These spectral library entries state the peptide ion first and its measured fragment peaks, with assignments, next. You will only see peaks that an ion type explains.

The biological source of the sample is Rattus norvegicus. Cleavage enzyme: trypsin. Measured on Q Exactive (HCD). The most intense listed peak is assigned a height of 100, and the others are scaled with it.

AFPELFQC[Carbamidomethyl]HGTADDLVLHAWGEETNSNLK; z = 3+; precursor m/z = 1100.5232
m/z 147.1128 (I=17) y1
m/z 191.1180 (I=32) a2
m/z 199.1078 (I=10) int(PE-CO)
m/z 209.1036 (I=12) int(HA)
m/z 219.1128 (I=15) b2
m/z 227.1029 (I=38) int(PE)
m/z 251.1505 (I=11) int(LH)
m/z 260.1964 (I=11) y2
m/z 322.1865 (I=9) int(LHA)
m/z 340.1873 (I=35) int(PEL)
m/z 445.2078 (I=12) b4
m/z 530.2961 (I=8) a5
m/z 558.2925 (I=21) b5
m/z 615.3139 (I=9) int(PELFQ)
m/z 676.3670 (I=14) y6
m/z 693.3268 (I=32) y12++
m/z 705.3588 (I=11) b6
m/z 749.8622 (I=10) y13++
m/z 805.4116 (I=15) y7
m/z 855.9406 (I=10) y15++
m/z 913.4395 (I=10) y16++
m/z 917.4344 (I=12) y8-NH3
m/z 991.4679 (I=64) y9
m/z 1026.4857 (I=16) b18++
m/z 1027.8120 (I=42) y27+++
m/z 1062.0082 (I=11) b19++
m/z 1085.5138 (I=16) y20++
m/z 1130.5005 (I=11) b9
m/z 1154.0511 (I=19) y21++
m/z 1159.5330 (I=8) y10-H2O
m/z 1160.5204 (I=9) y10-NH3
m/z 1177.5475 (I=100) y10
m/z 1234.0753 (I=15) y22++
m/z 1248.5848 (I=84) y11
m/z 1289.5876 (I=12) y23-NH3++
m/z 1298.0873 (I=10) y23++
m/z 1371.6224 (I=25) y24++
m/z 1385.6425 (I=43) y12
m/z 1428.1531 (I=9) y25++
m/z 1498.7316 (I=24) y13
m/z 1541.2091 (I=15) y27++
m/z 1589.6686 (I=12) b14
m/z 1702.7632 (I=8) b15
m/z 1801.8462 (I=18) b16
m/z 1914.9142 (I=26) b17
Match probability: 99%

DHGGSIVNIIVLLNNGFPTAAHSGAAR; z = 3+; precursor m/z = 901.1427
m/z 175.1189 (I=3) y1
m/z 213.1599 (I=4) int(IV)
m/z 225.0985 (I=5) a2
m/z 228.1343 (I=4) int(NI)
m/z 229.0933 (I=5) int(NN)
m/z 253.0931 (I=23) b2
m/z 286.1144 (I=5) int(NNG)
m/z 310.1145 (I=5) b3
m/z 326.2430 (I=2) int(IIV)
m/z 341.2183 (I=3) int(NII)
m/z 367.1343 (I=2) b4
m/z 374.2144 (I=4) y4
m/z 390.6850 (I=5) b8++
m/z 399.1978 (I=2) int(LNNG)
m/z 436.1572 (I=3) b5-H2O
m/z 440.2861 (I=3) int(IVNI)
m/z 447.2270 (I=18) b9++
m/z 454.1679 (I=5) b5
m/z 461.2460 (I=11) y5
m/z 469.7434 (I=19) y10++
m/z 495.2563 (I=3) b10-NH3++
m/z 503.7693 (I=19) b10++
m/z 543.2788 (I=3) y11++
m/z 549.2415 (I=6) b6-H2O
m/z 553.3012 (I=14) b11++
m/z 567.2507 (I=7) b6
m/z 598.3049 (I=11) y6
m/z 609.8455 (I=4) b12++
m/z 666.3190 (I=11) b7
m/z 669.3412 (I=10) y7
m/z 740.3774 (I=7) y8
m/z 780.3615 (I=26) b8
m/z 808.9412 (I=4) b16++
m/z 841.4277 (I=7) y9
m/z 865.4533 (I=3) a9
m/z 875.4379 (I=3) b9-H2O
m/z 876.4280 (I=3) b9-NH3
m/z 893.4467 (I=37) b9
m/z 920.4696 (I=3) y10-H2O
m/z 921.4564 (I=4) y10-NH3
m/z 938.4793 (I=100) y10
m/z 989.5108 (I=3) b10-NH3
m/z 1006.5308 (I=27) b10
m/z 1085.5488 (I=7) y11
m/z 1088.5790 (I=3) b11-NH3
m/z 1105.5989 (I=26) b11
m/z 1142.5698 (I=18) y12
m/z 1218.6848 (I=14) b12
m/z 1239.5869 (I=2) y13-NH3
m/z 1256.6130 (I=13) y13
m/z 1331.7672 (I=5) b13
m/z 1353.6337 (I=6) y14-NH3
m/z 1370.6548 (I=26) y14
m/z 1466.7161 (I=4) y15-NH3
m/z 1483.7408 (I=12) y15
m/z 1579.7977 (I=3) y16-NH3
m/z 1596.8276 (I=7) y16
m/z 1695.8925 (I=4) y17
Match probability: 99%